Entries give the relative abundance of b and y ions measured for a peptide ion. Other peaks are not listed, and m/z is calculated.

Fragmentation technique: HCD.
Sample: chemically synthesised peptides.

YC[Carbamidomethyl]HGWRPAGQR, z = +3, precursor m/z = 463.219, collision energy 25
175.119|2 = y1
216.122|5 = y4^2
264.648|1 = y5^2
324.101|11 = b2
342.699|2 = y6^2
360.199|3 = y3
430.685|5 = b6^2
431.236|9 = y4
435.738|4 = y7^2
461.160|5 = b3
464.249|43 = y8^2
528.289|7 = y5
532.779|100 = y9^2
612.794|25 = y10^2

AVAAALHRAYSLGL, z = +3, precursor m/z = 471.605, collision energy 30
132.102|79 = y1
171.113|96 = b2
189.123|94 = y2
242.150|32 = b3
302.207|10 = y3
313.187|17 = b4
384.224|11 = b5
389.239|5 = y4
395.738|11 = b8^2
431.256|21 = b9^2
458.754|12 = y8^2
497.308|4 = b6
512.788|27 = b10^2
515.296|11 = y9^2
550.814|14 = y10^2
552.303|2 = y5
556.304|98 = b11^2
586.333|11 = y11^2
612.846|12 = b12^2
621.851|100 = y12^2
634.367|2 = b7
641.357|29 = b13^2
671.385|8 = y13^2
779.441|17 = y7
790.468|3 = b8
861.505|2 = b9
916.500|35 = y8
1024.569|2 = b10
1029.584|8 = y9
1100.621|9 = y10
1111.601|14 = b11
1171.658|2 = y11

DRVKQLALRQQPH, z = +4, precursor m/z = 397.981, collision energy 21
156.077|14 = y1
250.153|7 = b4^2
253.130|12 = y2
272.135|8 = b2
283.828|1 = y7^3
314.182|20 = b5^2
321.523|3 = y8^3
333.178|4 = y5^2
360.893|3 = b9^3
364.209|12 = y9^3
370.724|14 = b6^2
371.204|18 = b3
389.720|27 = y6^2
406.243|5 = b7^2
406.907|2 = y10^3
425.238|75 = y7^2
439.930|3 = y11^3
446.265|18 = b11^3
478.616|3 = b12^3
481.780|100 = y8^2
499.299|55 = b4
545.809|26 = y9^2
609.857|3 = y10^2
627.357|3 = b5
668.894|13 = b11^2
778.432|2 = y6

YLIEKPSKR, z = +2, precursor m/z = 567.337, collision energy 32
175.119|25 = y1
277.155|73 = b2
303.214|2 = y2
308.200|10 = y5^2
372.722|7 = y6^2
390.246|13 = y3
429.264|59 = y7^2
485.806|39 = y8^2
487.299|77 = y4
519.281|8 = b4
615.394|53 = y5
647.376|3 = b5
744.429|91 = b6
857.520|100 = y7
970.604|8 = y8

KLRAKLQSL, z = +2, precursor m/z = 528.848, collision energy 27
132.102|5 = y1
219.134|21 = y2
347.193|12 = y3
355.755|5 = b6^2
398.287|4 = b3
419.785|100 = b7^2
460.277|5 = y4
463.301|94 = b8^2
464.801|7 = y8^2
469.325|3 = b4
588.372|3 = y5
597.419|22 = b5
659.409|4 = y6
710.504|26 = b6
815.510|6 = y7
838.562|19 = b7
928.594|5 = y8

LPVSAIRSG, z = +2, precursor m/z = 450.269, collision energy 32
211.144|11 = b2
310.213|1 = b3
319.172|2 = y3
393.727|31 = y8^2
432.257|5 = y4
503.294|10 = y5
590.326|100 = y6
689.394|49 = y7
786.447|19 = y8